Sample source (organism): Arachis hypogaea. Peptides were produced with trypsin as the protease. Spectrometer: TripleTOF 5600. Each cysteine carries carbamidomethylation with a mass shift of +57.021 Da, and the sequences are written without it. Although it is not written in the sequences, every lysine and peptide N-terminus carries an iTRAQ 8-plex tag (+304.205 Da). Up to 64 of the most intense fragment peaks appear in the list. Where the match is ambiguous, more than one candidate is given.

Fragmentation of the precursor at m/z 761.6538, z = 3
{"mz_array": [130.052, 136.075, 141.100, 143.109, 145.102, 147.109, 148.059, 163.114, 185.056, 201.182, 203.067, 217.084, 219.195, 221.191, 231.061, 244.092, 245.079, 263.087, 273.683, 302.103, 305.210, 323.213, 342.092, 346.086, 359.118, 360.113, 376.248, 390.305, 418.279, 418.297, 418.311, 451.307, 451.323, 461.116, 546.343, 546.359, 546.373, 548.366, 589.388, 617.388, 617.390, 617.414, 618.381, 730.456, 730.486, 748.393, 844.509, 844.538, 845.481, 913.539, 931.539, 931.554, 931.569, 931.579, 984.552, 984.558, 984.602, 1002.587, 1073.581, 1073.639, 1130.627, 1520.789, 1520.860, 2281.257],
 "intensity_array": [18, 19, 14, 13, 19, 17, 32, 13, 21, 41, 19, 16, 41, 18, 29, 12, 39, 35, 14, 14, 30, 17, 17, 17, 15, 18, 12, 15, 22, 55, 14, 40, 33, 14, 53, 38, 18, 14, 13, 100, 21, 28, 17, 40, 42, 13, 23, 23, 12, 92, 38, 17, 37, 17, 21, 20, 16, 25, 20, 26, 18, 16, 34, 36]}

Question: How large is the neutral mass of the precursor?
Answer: Mass (neutral) 2281.940 Da, computed as (m/z − 1.00728) × 3.

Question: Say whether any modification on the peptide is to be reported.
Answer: Modifications to report: none.

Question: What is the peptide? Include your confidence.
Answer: LQALNSAAGGEDEDDDDDE
Est. probability: 99%

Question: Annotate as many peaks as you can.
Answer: 913.539 b6-H2O, 418.297 b1, 730.486 b4, 245.079 y2-H2O, 546.359 b2, 263.087 y2, 148.059 y1, 305.210 whole tag, 1073.639 b8, 1002.587 b7, 844.509 b5, 617.390 b3, 130.052 y1-H2O, 1130.627 b9, 346.086 int DDD, 931.554 b6, 390.305 a1, 359.118 int GGED, 461.116 int DDDD, 589.388 a3, 244.092 int GGE

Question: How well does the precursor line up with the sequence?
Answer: Taking 761.6610 as the calculated m/z, the error equals -9.5 ppm.

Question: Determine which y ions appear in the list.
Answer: y1 and y2.

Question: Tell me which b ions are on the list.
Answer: b1, b2, b3, b4, b5, b6, b7, b8 and b9.

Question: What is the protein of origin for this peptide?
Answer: Large ribosomal subunit protein uL18 C-terminal eukaryotes domain-containing protein (Ahy_A09g046215, A0A445BP56), residues 290 to 308 (not unique: other genes encoding it, 2).